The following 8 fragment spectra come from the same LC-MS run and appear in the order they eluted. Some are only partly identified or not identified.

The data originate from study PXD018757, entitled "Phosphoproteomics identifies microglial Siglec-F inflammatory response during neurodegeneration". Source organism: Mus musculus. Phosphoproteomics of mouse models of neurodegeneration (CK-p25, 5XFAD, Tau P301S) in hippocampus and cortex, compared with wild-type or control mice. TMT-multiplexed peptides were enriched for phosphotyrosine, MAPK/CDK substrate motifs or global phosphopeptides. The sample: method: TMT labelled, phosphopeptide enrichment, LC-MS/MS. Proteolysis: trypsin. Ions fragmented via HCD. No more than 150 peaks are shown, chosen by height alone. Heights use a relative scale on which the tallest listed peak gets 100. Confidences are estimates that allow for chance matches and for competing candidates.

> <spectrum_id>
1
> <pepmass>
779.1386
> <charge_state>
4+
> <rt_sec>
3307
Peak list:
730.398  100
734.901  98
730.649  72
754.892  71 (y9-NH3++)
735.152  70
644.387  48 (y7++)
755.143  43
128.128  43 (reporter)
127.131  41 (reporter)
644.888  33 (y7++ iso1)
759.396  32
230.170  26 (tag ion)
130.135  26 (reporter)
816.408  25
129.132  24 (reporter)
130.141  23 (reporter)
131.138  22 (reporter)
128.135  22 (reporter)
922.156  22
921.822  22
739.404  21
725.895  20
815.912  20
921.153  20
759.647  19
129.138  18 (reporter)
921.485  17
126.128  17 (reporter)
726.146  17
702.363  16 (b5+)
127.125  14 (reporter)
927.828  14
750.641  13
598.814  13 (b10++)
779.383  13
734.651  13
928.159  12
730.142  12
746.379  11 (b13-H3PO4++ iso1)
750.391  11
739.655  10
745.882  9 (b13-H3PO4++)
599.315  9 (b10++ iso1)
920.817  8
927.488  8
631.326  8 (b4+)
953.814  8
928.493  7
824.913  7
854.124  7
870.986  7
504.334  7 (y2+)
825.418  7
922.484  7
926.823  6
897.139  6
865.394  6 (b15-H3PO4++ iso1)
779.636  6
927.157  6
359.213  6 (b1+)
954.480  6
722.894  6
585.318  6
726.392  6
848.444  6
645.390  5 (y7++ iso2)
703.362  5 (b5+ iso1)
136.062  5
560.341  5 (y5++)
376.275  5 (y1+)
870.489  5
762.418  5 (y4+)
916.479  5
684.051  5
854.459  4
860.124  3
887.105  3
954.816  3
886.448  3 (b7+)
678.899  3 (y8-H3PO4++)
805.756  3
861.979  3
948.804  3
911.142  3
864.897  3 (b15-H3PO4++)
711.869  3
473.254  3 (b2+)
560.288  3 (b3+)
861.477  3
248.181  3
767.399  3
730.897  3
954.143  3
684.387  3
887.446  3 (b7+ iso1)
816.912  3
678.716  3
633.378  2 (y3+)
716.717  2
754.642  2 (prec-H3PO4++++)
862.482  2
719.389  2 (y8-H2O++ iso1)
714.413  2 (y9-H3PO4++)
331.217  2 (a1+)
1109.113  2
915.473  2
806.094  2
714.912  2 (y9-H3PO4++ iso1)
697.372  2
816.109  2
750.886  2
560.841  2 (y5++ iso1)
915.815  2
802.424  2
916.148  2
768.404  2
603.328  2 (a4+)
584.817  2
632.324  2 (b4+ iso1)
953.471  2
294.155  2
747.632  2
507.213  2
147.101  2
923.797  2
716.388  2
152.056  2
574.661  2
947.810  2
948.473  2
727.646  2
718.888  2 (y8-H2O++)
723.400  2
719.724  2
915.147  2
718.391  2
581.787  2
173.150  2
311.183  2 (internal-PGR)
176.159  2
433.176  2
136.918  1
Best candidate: [TMT6plex]-ENSAAPSPGRPQS[Phospho]AS[Phospho]PAK[TMT6plex]EEQK[TMT6plex] (favoured, 80%) / [TMT6plex]-ENSAAPS[Phospho]PGRPQSAS[Phospho]PAK[TMT6plex]EEQK[TMT6plex] (outside chance, 15%)

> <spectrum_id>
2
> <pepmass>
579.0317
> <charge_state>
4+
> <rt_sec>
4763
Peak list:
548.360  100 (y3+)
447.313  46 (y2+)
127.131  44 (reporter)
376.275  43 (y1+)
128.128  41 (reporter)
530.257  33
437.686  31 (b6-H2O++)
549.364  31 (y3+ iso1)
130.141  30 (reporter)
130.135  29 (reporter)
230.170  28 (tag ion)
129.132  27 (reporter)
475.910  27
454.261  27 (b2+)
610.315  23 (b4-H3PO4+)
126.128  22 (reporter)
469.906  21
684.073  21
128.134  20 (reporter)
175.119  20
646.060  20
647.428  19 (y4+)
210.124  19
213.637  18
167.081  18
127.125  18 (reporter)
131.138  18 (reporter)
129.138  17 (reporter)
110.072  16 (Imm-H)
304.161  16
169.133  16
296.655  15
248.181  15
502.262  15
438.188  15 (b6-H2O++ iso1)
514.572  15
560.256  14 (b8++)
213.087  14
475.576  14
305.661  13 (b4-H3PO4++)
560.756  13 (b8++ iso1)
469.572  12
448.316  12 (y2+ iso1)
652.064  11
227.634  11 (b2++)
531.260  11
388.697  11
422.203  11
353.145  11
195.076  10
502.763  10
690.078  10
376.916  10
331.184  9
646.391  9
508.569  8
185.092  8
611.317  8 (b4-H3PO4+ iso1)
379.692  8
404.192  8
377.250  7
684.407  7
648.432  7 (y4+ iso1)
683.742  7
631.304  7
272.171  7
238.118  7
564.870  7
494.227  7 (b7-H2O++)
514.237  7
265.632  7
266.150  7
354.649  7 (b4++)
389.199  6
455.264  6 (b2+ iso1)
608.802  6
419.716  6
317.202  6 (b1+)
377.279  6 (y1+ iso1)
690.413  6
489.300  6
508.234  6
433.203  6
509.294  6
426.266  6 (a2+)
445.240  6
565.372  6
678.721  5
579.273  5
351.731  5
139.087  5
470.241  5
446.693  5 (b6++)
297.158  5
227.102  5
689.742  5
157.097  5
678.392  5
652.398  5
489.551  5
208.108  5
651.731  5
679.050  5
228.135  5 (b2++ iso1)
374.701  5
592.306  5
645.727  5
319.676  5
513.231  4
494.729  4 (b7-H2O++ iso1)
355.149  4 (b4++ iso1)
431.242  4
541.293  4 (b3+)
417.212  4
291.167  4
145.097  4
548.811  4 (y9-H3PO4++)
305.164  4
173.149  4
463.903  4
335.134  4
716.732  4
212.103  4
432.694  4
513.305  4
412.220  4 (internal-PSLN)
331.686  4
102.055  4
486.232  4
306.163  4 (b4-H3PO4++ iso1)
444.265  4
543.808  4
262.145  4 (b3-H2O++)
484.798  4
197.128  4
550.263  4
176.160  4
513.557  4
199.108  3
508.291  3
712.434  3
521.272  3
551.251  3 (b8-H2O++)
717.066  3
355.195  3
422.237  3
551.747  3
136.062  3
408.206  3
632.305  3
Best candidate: [TMT6plex]-SHSS[Phospho]PSLNPDAS[Phospho]PVTAK[TMT6plex] (uncertain, 55%) / [TMT6plex]-SHSS[Phospho]PS[Phospho]LNPDASPVTAK[TMT6plex] (outside chance, 35%)

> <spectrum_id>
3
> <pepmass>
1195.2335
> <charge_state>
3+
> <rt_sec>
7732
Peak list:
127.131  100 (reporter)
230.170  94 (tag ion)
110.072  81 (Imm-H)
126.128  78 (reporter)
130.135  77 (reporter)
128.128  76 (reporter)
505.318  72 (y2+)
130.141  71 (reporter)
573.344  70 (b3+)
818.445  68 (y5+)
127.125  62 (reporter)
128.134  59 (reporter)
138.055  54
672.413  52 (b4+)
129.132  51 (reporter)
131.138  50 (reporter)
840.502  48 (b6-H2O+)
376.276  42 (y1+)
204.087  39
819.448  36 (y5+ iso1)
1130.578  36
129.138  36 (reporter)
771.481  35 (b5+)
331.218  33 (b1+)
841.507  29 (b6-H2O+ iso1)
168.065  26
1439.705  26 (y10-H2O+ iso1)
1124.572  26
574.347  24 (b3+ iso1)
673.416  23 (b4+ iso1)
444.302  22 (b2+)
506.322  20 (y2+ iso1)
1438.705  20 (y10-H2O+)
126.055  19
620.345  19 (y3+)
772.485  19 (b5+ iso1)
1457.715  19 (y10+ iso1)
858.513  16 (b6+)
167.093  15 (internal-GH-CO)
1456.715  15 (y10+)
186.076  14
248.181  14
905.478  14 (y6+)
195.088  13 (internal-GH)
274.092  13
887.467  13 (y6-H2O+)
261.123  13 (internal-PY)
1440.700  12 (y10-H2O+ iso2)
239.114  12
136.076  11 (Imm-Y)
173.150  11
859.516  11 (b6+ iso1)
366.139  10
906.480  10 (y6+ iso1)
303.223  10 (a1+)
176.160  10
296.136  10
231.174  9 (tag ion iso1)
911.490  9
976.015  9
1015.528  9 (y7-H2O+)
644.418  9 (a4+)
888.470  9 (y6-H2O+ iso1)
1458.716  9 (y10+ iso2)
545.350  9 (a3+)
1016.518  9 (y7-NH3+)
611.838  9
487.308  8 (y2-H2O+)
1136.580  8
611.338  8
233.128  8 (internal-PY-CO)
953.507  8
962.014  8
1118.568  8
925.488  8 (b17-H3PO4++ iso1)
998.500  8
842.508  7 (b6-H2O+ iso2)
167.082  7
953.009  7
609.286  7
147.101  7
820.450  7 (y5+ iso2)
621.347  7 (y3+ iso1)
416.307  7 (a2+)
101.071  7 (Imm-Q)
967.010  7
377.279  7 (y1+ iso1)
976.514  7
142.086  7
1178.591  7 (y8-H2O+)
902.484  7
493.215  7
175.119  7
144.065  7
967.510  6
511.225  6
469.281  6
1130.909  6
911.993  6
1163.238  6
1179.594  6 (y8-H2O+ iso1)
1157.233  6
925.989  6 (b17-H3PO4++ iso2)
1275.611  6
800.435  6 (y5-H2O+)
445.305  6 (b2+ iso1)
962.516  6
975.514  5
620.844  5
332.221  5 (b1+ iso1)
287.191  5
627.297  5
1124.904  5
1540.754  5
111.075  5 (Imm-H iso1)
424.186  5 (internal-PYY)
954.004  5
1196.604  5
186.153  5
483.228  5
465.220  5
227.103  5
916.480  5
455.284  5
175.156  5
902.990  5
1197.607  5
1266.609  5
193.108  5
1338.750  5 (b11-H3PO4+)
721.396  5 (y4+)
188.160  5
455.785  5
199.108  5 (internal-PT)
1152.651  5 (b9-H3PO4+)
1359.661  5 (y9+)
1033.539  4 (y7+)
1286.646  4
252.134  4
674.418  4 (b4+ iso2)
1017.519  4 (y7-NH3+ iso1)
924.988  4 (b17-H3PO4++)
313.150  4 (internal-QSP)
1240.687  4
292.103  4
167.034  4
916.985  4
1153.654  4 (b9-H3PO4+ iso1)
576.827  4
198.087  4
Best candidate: [TMT6plex]-TLEVVSPS[Phospho]QSVTGSAGHT[Phospho]PYYQSPTDEK[TMT6plex] (uncertain, 50%) / [TMT6plex]-TLEVVS[Phospho]PSQSVTGSAGHT[Phospho]PYYQSPTDEK[TMT6plex] (outside chance, 15%) / [TMT6plex]-TLEVVSPS[Phospho]QSVTGS[Phospho]AGHTPYYQSPTDEK[TMT6plex] (outside chance, 5%) / another sequence or form (outside chance, 30%)

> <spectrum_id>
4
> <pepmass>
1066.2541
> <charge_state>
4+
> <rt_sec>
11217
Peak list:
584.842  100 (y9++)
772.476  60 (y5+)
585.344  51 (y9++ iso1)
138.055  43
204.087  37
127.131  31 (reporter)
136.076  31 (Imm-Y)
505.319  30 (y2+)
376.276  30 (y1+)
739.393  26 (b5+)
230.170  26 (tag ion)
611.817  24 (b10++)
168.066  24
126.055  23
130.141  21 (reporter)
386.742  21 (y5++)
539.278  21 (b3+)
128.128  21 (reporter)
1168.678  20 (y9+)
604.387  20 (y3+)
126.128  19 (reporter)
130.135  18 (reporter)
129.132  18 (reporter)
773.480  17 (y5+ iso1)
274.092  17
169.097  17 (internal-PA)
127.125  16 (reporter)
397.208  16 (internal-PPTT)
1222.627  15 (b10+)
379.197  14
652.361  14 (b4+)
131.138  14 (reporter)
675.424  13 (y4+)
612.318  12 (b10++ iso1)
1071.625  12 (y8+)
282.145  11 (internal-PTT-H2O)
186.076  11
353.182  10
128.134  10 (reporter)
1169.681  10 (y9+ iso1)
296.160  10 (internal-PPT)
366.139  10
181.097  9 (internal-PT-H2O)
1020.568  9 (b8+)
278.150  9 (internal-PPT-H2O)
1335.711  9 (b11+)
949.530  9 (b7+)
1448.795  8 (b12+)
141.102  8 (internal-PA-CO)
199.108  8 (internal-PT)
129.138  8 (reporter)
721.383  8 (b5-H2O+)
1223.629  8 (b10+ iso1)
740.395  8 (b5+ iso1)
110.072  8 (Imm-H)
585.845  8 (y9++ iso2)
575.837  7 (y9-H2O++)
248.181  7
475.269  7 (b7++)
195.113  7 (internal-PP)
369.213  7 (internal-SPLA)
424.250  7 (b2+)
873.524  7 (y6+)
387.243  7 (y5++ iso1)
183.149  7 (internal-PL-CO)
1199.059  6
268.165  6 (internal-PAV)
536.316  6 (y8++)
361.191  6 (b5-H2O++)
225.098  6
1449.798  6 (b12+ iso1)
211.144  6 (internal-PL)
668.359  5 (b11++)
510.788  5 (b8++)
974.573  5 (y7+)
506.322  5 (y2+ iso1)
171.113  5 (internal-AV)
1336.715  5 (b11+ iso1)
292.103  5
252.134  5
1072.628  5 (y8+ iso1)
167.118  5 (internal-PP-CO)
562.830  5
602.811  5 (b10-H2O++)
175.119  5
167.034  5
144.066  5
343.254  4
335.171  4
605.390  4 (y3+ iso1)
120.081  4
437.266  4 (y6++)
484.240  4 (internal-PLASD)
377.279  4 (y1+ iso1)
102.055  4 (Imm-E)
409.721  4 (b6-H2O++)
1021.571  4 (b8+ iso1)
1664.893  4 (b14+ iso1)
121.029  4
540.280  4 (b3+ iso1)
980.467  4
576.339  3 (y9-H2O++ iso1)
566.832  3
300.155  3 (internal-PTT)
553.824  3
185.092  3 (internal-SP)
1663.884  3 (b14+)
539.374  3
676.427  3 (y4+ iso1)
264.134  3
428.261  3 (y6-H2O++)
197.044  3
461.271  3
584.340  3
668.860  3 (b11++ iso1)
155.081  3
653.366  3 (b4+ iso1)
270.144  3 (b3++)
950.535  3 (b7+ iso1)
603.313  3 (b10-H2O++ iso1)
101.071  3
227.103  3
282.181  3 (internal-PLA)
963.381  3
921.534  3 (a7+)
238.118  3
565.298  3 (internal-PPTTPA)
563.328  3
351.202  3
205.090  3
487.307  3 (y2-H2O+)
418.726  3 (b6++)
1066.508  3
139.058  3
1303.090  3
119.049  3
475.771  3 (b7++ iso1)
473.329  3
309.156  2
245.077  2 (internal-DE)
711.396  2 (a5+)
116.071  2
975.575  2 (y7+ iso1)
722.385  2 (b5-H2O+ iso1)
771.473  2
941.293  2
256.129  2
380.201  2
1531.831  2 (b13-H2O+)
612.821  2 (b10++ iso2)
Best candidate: [TMT6plex]-GHDLSPLASDILTNTS[Phospho]GS[Phospho]MDEGDDYLPPTTPAVEK[TMT6plex] (outside chance, 30%) / [TMT6plex]-GHDLSPLASDILTNT[Phospho]S[Phospho]GSMDEGDDYLPPTTPAVEK[TMT6plex] (outside chance, 20%) / [TMT6plex]-GHDLSPLASDILTNT[Phospho]SGS[Phospho]MDEGDDYLPPTTPAVEK[TMT6plex] (outside chance, 20%) / [TMT6plex]-GHDLSPLASDILTNTS[Phospho]GSMDEGDDY[Phospho]LPPTTPAVEK[TMT6plex] (outside chance, 5%) / another sequence or form (outside chance, 25%)

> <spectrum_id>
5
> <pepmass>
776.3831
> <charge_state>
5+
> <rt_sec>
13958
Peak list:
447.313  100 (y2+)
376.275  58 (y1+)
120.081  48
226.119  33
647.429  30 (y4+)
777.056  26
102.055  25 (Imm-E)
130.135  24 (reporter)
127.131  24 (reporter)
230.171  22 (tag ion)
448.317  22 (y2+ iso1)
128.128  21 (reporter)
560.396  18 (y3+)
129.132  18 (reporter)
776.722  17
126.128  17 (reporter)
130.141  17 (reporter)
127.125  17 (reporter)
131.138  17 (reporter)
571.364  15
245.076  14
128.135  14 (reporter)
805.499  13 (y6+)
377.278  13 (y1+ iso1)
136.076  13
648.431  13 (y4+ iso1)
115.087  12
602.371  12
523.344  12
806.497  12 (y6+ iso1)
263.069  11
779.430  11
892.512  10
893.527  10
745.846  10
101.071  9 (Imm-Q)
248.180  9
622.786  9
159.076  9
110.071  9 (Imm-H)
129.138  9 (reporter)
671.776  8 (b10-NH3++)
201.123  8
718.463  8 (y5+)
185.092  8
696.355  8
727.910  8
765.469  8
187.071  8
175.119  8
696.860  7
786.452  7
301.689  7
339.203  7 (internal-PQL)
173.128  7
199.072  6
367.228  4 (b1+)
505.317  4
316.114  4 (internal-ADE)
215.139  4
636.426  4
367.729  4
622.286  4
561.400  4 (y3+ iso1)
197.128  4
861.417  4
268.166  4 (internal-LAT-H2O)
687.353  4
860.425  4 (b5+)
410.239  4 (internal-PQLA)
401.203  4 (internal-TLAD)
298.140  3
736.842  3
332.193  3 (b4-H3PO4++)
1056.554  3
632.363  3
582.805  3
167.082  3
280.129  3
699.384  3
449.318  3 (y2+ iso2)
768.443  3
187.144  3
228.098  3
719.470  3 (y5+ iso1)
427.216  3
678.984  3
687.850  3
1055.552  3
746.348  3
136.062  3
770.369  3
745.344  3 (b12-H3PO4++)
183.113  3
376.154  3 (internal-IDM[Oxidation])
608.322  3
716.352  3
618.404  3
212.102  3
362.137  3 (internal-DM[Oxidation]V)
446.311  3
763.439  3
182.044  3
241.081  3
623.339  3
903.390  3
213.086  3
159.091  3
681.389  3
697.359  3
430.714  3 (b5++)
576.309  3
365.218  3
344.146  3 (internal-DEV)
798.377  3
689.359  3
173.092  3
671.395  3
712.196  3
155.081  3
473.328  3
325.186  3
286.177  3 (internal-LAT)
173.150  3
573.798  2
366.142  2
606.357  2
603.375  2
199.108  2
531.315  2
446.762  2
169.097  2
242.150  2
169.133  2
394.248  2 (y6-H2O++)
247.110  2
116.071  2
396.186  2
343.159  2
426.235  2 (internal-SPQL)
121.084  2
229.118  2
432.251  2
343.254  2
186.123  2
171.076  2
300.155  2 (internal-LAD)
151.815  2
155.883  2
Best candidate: [TMT6plex]-HLS[Phospho]NVSSTGS[Phospho]IDM[Oxidation]VDSPQLATLADEVSASLAK[TMT6plex] (outside chance, 15%) / [TMT6plex]-HLS[Phospho]NVSSTGSIDM[Oxidation]VDS[Phospho]PQLATLADEVSASLAK[TMT6plex] (outside chance, 15%) / [TMT6plex]-HLS[Phospho]NVSS[Phospho]TGSIDM[Oxidation]VDSPQLATLADEVSASLAK[TMT6plex] (outside chance, 15%) / [TMT6plex]-HLS[Phospho]NVS[Phospho]STGSIDM[Oxidation]VDSPQLATLADEVSASLAK[TMT6plex] (outside chance, 10%) / another sequence or form (uncertain, 45%)

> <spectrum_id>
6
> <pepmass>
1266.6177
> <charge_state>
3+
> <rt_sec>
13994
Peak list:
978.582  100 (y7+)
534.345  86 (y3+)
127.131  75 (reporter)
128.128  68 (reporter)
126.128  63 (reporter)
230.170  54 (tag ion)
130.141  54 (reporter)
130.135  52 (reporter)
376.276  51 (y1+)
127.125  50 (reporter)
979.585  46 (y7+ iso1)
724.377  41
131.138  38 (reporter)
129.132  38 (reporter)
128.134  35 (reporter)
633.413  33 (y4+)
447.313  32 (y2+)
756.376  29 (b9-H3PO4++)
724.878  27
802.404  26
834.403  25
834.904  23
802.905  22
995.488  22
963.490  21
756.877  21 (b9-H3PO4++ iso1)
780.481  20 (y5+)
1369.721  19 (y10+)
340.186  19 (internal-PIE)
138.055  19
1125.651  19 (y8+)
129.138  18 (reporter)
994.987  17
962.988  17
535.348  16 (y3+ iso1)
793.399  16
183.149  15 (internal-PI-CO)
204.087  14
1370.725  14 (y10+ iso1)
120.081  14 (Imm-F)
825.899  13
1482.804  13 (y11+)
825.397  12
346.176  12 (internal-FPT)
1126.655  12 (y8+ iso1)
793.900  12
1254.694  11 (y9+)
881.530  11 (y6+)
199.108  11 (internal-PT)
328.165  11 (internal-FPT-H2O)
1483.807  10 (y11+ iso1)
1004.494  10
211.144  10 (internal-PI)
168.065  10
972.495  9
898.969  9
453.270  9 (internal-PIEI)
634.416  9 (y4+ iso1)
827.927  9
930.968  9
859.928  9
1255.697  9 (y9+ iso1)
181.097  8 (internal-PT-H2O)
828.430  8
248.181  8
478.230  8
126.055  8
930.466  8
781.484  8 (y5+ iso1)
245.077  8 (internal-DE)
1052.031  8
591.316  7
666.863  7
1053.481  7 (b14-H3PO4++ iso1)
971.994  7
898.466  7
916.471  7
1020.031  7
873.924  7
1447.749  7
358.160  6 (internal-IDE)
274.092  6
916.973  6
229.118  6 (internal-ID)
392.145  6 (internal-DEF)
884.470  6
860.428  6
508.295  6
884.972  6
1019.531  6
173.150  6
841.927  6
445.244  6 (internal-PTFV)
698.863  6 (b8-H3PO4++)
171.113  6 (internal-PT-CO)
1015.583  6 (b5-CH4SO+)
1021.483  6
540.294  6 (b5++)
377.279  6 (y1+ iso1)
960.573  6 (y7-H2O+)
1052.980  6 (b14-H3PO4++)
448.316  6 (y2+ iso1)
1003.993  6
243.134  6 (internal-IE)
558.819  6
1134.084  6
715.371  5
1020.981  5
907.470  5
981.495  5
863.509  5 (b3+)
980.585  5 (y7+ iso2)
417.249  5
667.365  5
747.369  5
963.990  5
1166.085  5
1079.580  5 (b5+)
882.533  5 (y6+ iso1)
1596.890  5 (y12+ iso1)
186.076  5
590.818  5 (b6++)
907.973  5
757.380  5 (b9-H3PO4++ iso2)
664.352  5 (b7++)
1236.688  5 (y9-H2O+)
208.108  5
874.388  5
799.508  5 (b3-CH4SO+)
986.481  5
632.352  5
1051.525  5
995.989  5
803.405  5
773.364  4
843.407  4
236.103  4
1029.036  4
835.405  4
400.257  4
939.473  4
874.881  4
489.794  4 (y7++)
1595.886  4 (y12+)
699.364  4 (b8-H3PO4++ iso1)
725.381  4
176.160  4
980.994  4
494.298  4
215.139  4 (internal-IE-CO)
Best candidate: [TMT6plex]-M[Oxidation]K[TMT6plex]ESETFS[Phospho]DSS[Phospho]PIEIIDEFPTFVSAK[TMT6plex] (favoured, 80%) / [TMT6plex]-M[Oxidation]K[TMT6plex]ESETFS[Phospho]DS[Phospho]SPIEIIDEFPTFVSAK[TMT6plex] (outside chance, 20%)

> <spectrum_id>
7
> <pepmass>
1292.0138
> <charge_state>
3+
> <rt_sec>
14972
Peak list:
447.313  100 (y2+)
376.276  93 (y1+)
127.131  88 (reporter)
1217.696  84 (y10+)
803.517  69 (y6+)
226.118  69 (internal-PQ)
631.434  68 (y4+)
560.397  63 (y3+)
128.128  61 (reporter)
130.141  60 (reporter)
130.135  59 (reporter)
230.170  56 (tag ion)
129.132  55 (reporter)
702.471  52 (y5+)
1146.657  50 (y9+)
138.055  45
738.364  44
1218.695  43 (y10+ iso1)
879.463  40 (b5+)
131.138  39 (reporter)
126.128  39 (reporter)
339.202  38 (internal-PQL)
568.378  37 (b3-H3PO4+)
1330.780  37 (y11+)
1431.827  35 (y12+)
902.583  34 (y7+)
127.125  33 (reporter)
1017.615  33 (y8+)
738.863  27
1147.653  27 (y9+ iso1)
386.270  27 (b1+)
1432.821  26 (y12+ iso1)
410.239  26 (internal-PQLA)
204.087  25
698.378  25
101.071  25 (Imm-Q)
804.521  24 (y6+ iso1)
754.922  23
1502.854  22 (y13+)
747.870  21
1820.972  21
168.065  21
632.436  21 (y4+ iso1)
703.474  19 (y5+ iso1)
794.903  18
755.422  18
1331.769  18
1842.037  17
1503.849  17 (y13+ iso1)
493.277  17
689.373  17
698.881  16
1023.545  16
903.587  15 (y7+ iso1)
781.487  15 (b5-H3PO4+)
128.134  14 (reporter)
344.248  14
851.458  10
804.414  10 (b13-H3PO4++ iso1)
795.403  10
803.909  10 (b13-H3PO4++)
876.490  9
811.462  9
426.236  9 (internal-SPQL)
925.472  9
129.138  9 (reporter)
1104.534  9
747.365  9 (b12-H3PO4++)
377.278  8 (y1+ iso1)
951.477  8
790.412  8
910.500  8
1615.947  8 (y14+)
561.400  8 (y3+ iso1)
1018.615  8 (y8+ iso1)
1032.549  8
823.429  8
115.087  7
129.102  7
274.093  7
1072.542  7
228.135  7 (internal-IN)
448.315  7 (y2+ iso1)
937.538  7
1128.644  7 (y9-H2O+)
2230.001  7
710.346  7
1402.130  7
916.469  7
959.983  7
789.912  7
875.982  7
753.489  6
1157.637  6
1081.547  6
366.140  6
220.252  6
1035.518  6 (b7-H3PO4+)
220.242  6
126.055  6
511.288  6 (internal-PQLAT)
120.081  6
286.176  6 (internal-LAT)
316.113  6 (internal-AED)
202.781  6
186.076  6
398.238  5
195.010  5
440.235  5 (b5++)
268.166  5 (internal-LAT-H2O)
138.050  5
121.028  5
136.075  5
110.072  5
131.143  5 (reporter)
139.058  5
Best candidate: [TMT6plex]-RLS[Phospho]NVSS[Phospho]SGSINLLESPQLATLAEDVTAALAK[TMT6plex] (outside chance, 35%) / [TMT6plex]-RLS[Phospho]NVSSSGS[Phospho]INLLESPQLATLAEDVTAALAK[TMT6plex] (outside chance, 25%) / [TMT6plex]-RLS[Phospho]NVSSS[Phospho]GSINLLESPQLATLAEDVTAALAK[TMT6plex] (outside chance, 15%) / [TMT6plex]-RLS[Phospho]NVS[Phospho]SSGSINLLESPQLATLAEDVTAALAK[TMT6plex] (outside chance, 10%)

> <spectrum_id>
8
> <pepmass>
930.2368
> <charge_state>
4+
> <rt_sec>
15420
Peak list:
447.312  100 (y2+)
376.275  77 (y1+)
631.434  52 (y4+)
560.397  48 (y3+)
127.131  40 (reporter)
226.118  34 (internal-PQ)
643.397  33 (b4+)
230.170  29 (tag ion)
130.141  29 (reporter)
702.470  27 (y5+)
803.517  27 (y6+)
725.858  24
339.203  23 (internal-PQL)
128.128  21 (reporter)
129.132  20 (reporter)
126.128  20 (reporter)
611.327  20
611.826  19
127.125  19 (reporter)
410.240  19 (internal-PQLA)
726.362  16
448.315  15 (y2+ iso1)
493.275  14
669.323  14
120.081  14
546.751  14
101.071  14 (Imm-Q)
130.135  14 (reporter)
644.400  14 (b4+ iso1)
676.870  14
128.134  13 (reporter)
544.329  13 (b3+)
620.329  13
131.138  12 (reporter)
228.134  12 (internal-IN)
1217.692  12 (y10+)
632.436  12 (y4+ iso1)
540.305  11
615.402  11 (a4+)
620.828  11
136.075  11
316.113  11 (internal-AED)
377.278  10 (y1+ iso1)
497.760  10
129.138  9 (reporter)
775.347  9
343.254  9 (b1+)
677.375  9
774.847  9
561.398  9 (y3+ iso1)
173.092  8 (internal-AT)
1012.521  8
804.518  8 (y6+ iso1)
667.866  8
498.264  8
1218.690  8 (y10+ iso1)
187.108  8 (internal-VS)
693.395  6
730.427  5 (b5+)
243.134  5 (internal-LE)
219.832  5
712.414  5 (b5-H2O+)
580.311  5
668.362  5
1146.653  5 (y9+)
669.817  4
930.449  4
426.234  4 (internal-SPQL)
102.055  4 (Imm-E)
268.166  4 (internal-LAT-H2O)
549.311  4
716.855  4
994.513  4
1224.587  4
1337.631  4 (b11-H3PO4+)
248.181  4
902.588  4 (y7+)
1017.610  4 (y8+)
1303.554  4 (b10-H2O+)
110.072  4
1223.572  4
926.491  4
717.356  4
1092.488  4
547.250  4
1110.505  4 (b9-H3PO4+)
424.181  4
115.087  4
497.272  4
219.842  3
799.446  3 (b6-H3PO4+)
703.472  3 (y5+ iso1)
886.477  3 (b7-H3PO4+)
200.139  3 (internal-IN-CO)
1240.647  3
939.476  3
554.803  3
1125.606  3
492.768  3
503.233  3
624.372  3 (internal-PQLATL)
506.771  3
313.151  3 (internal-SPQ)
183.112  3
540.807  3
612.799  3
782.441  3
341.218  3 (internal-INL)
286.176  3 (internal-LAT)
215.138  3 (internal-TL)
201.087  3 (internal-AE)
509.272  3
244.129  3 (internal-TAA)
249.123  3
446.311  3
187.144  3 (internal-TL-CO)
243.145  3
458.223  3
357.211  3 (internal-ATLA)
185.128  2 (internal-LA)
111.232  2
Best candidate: [TMT6plex]-LSNVSS[Phospho]SGS[Phospho]INLLESPQLATLAEDVTAALAK[TMT6plex] (outside chance, 35%) / [TMT6plex]-LSNVSSS[Phospho]GS[Phospho]INLLESPQLATLAEDVTAALAK[TMT6plex] (outside chance, 35%) / [TMT6plex]-LSNVSS[Phospho]S[Phospho]GSINLLESPQLATLAEDVTAALAK[TMT6plex] (outside chance, 20%)